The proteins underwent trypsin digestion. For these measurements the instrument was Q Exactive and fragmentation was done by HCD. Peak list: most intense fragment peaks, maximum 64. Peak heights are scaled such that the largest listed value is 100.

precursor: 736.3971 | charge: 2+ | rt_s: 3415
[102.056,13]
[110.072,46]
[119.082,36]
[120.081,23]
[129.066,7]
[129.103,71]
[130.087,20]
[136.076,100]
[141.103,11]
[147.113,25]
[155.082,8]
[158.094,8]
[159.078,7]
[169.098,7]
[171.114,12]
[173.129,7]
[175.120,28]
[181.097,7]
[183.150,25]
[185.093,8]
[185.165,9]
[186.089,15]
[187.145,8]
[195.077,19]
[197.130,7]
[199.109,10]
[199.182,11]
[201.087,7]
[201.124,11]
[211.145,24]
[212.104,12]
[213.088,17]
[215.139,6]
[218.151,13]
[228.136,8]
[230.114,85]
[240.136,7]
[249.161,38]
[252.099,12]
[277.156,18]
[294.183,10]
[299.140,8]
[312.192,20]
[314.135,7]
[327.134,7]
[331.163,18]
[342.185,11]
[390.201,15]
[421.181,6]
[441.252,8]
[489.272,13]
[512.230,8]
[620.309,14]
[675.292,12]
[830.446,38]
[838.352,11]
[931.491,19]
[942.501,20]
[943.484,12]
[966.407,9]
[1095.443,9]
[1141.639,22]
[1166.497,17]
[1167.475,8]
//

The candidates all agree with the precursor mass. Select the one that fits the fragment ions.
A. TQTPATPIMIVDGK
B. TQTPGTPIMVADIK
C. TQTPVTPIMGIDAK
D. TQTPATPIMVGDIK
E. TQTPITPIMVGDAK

Final answer: E, TQTPITPIMVGDAK. Matched b and y ions: 4 for A, 4 for B, 5 for C, 4 for D and 10 for E.

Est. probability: 99%
Identified fragments:
147.113 → y1
218.151 → y2
390.201 → y4
489.272 → y5
620.309 → y6
830.446 → y8
931.491 → y9
1141.639 → y11
230.114 → b2
331.163 → b3
129.103 → y1-H2O
130.087 → y1-NH3
201.124 → y2-NH3
212.104 → b2-H2O
213.088 → b2-NH3
314.135 → b3-NH3
294.183 → int TPI-H2O
312.192 → int TPI
342.185 → int PIM
441.252 → int PIMV